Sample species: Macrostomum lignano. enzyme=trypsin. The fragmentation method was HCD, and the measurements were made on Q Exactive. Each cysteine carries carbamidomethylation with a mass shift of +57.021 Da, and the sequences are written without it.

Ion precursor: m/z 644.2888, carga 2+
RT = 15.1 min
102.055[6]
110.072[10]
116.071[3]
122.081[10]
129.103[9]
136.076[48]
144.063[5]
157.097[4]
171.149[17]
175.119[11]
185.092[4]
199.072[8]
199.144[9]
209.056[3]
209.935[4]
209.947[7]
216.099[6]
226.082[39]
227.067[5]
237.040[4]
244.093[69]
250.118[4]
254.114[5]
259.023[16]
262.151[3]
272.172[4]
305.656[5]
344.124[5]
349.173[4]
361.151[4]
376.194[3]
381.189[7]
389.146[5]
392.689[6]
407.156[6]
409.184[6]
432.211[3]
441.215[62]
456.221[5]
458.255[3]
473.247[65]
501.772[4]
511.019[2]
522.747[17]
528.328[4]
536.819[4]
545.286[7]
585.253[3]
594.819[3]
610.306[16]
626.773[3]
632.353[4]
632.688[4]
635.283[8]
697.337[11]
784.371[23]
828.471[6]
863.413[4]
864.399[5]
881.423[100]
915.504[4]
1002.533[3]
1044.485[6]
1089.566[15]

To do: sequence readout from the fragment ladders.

For precursor m/z 644.2888 and charge 2+: neutral mass 1286.563 Da.

Stepping through the y ions from the C-terminus, beginning from water plus a proton (19.018):
y1 175.119: +156.101 = R
y2 262.151: +87.032 = S
y3 376.194: +114.043 = N
y4 473.247: +97.053 = P
y5 610.306: +137.059 = H
y6 697.337: +87.031 = S
y7 784.371: +87.034 = S
y8 881.423: +97.052 = P
y9 1044.485: +163.062 = Y
End of the y ladder to MH+: 243.09 = possibly D + Q, or E + N, or G + W

From the N-terminus, the b series, with one proton (1.007) as its origin:
b2 244.093: +243.086 = possibly D + Q, or E + N, or G + W
b3 407.156: +163.063 = Y

Putting the steps together: (243.086 Da)YPSSHPNSR. This is not a full sequence.

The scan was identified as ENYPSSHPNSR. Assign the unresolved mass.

The gap of 243.086 is EN, calculated 243.086.
Peptide mass: 1286.564 Da (calculated).

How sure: high
Fragment ions: y1 +R (175.119), y2 +S (262.151), y3 +N (376.194), y4 +P (473.247), y5 +H (610.306), y5(2+) (305.656), y6 +S (697.337), y6(2+) (349.173), y7 +S (784.371), y7(2+) (392.689), y8 +P (881.423), y8(2+) (441.215), y9 +Y (1044.485), y9(2+) (522.747), b2 +EN (244.093), b3 +Y (407.156), y4-NH3 (456.221), y8-H2O (863.413), y8-NH3 (864.399), y8-H2O(2+) (432.211), b2-H2O (226.082), b2-NH3 (227.067), b3-H2O (389.146), a1 (102.055), a2 (216.099), p-H2O(2+) (635.283), int PS-CO (157.097), int PS (185.092), int PSSH (409.184), Imm-H (110.072), Imm-Y (136.076)